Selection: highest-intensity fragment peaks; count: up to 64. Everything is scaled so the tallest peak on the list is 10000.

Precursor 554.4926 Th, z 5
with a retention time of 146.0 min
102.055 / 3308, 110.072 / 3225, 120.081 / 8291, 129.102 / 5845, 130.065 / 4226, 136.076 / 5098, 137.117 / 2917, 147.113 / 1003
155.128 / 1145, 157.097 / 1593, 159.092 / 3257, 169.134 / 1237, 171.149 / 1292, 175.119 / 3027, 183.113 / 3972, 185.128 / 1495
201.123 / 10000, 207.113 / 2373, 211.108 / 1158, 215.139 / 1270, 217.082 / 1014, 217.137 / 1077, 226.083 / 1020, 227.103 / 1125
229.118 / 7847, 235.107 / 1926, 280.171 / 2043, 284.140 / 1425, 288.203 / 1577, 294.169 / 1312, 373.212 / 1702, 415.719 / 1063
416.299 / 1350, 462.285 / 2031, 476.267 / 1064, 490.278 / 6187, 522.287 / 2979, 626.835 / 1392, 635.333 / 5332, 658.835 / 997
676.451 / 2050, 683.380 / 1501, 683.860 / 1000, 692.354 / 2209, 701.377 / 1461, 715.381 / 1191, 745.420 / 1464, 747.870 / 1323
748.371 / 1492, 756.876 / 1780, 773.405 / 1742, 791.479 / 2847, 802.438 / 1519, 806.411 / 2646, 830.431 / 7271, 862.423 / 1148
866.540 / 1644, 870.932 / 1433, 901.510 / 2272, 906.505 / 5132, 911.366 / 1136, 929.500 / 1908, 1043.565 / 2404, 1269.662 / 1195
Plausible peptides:
#1 GRLYPWGVVEVENPEHN[+0.9840]DFLKLR [confident]
Chemical formula: C127H190N34O36
Calculated mass: 2767.4082 Da
Source protein: Septin-2 (SEPTIN2, Q15019)
Organism: Homo sapiens
Observed mass: 2767.427 Da
Assigned peaks:
| m/z | ion |
|---|---|
| 102.055 | immonium E |
| 110.072 | immonium H |
| 120.081 | immonium F |
| 129.102 | internal-GV-CO |
| 136.076 | immonium Y |
| 157.097 | internal-GV |
| 159.092 | immonium W |
| 175.119 | y1 |
| 201.123 | internal-VE-CO |
| 211.108 | internal-VE-H2O |
| 227.103 | internal-PE |
| 229.118 | internal-VE |
| 284.140 | internal-PW |
| 288.203 | y2 |
| 294.169 | b5++ |
| 415.719 | b7++ |
| 416.299 | y3 |
| 462.285 | a4 |
| 490.278 | b4 |
| 522.287 | y8++ |
| 635.333 | y10++ |
| 676.451 | y5 |
| 692.354 | y11++ |
| 745.420 | a6 |
| 747.870 | y12-H2O++ |
| 748.371 | y12-H2O++ isotope |
| 756.876 | y12++ |
| 773.405 | b6 |
| 791.479 | y6 |
| 802.438 | a7 |
| 806.411 | y13++ |
| 830.431 | b7 |
| 862.423 | y14-NH3++ |
| 870.932 | y14++ |
| 901.510 | a8 |
| 906.505 | y7 |
| 929.500 | b8 |
| 1043.565 | y8 |
| 1269.662 | y10 |

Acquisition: Sample from Homo sapiens. The proteins had been digested by trypsin. Fragmentation: HCD.